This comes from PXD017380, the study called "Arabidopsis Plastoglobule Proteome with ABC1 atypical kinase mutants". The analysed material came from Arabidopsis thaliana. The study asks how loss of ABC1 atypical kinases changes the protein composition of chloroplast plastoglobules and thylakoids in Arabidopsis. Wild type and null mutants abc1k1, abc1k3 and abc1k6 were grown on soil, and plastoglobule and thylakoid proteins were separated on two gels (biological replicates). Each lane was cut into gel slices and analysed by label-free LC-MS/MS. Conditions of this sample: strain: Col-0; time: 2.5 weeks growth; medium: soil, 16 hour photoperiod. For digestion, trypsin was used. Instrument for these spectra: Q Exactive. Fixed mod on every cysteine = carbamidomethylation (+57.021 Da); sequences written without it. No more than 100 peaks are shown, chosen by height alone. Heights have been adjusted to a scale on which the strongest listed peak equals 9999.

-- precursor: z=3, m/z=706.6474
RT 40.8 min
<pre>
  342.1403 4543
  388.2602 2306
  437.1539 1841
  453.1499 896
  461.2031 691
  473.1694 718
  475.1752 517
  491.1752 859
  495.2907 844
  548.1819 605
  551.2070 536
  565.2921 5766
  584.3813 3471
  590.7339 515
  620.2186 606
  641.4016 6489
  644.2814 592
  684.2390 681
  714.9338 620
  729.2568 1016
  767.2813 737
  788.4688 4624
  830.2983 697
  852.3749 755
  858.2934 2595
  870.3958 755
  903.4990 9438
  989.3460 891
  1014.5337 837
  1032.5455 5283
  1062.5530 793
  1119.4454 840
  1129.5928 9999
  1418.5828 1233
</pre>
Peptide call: YECEFEMPEDFGPVGAIK 0.99
Modifications: only the fixed ones | Molecular formula: C95H136N20O31S2 | Calculated monoisotopic mass: 2116.9122 Da | Precursor mass error: +3.9 ppm | Intensity explained: 76% | Backbone bonds with an ion: 10 of 17 | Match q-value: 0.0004 | Neutral mass: 2116.920 Da
Peak annotations: 388.2602 -> y4, 584.3813 -> y6, 641.4016 -> y7, 788.4688 -> y8, 903.4990 -> y9, 1032.5455 -> y10, 1129.5928 -> y11, 565.2921 -> y11 2+, 453.1499 -> b3, 729.2568 -> b5, 858.2934 -> b6, 989.3460 -> b7, 1014.5337 -> y10-H2O, 437.1539 -> int CEF, 473.1694 -> int MPED